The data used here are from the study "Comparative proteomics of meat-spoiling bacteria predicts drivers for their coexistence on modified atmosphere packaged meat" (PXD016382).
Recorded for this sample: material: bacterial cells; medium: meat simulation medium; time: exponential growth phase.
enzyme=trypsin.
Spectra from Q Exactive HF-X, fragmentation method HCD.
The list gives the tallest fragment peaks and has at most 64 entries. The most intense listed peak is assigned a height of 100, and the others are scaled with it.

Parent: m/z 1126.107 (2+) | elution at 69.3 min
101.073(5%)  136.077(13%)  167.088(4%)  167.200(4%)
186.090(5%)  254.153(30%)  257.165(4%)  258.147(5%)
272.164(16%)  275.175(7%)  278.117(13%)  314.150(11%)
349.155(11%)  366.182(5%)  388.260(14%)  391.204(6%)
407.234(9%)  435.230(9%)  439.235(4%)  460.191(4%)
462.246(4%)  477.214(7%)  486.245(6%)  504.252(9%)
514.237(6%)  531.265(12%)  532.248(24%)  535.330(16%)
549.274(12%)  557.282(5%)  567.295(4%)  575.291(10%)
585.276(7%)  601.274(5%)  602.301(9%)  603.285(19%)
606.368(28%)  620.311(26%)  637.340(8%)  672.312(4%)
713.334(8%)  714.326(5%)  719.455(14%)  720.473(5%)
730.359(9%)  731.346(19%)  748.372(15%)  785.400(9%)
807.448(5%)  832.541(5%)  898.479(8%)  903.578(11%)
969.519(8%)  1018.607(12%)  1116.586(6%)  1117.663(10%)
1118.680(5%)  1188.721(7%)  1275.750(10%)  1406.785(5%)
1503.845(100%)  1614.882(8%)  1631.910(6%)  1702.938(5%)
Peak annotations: [(275.175, "y2"), (388.260, "y3"), (535.330, "y4"), (606.368, "y5"), (719.455, "y6"), (832.541, "y7"), (903.578, "y8"), (1018.607, "y9"), (1188.721, "y11"), (1275.750, "y12"), (1406.785, "y13"), (1503.845, "y14"), (1631.910, "y15"), (1702.938, "y16"), (272.164, "b3"), (435.230, "b4"), (549.274, "b5"), (620.311, "b6"), (748.372, "b7"), (257.165, "y2-H2O"), (258.147, "y2-NH3"), (1614.882, "y15-NH3"), (807.448, "y15-H2O^2"), (254.153, "b3-H2O"), (531.265, "b5-H2O"), (532.248, "b5-NH3"), (602.301, "b6-H2O"), (603.285, "b6-NH3"), (730.359, "b7-H2O"), (731.346, "b7-NH3"), (407.234, "a4"), (186.090, "int NA"), (278.117, "int YN"), (314.150, "int NAQ"), (349.155, "int YNA"), (391.204, "int LYN"), (477.214, "int YNAQ"), (486.245, "int PMSAV"), (601.274, "int PMSAVD"), (101.073, "Q immonium"), (136.077, "Y immonium")]
Rank 1: ASLYNAQPMSAVDALIAFLQK, probability 99%
Formula: C102H163N25O30S
Calculated mass: 2250.1718 Da
Intensity explained: 80%
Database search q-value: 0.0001
Stretches of unproven order: A1-L3, A11-V12, Q20-K21